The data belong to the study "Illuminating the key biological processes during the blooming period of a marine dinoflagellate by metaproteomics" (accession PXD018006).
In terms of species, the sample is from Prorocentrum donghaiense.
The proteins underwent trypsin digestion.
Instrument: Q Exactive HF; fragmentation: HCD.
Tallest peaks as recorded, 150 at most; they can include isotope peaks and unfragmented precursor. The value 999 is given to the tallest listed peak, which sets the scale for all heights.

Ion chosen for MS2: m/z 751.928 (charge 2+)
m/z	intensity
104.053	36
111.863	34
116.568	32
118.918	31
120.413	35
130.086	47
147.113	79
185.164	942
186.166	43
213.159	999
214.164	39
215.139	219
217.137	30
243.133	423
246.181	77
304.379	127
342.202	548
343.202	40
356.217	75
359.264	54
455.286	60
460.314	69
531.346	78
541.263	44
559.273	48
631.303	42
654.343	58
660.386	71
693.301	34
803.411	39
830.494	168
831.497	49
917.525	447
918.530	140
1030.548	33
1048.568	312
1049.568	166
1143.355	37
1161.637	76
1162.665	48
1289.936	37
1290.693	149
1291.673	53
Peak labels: b2 (213.16); a2 (185.16); b3 (342.20); y9 (917.53); internal-LE (243.13); y10 (1048.57); internal-TI (215.14); y8 (830.49); y10 iso1 (1049.57); y12 (1290.69); y9 iso1 (918.53); y1 (147.11); y5 (531.35); y2 (246.18); y11 (1161.64); internal-LEL (356.22); y6 (660.39); y4 (460.31); b4 (455.29); y3 (359.26); y8 iso1 (831.50); y1-NH3 (130.09); a2 iso1 (186.17); b3 iso1 (343.20); b2 iso1 (214.16); M immonium (104.05); y10-H2O (1030.55)
Candidates:
1. VLELMSGLEATIVK (0.99)
Modifications: none; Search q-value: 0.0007; Protein match: Uncharacterized protein (PCOR1329_LOCUS38386, A0ABN9TEM3); Position in protein: 1-14; Order taken from the database: V1-L2, G7-L8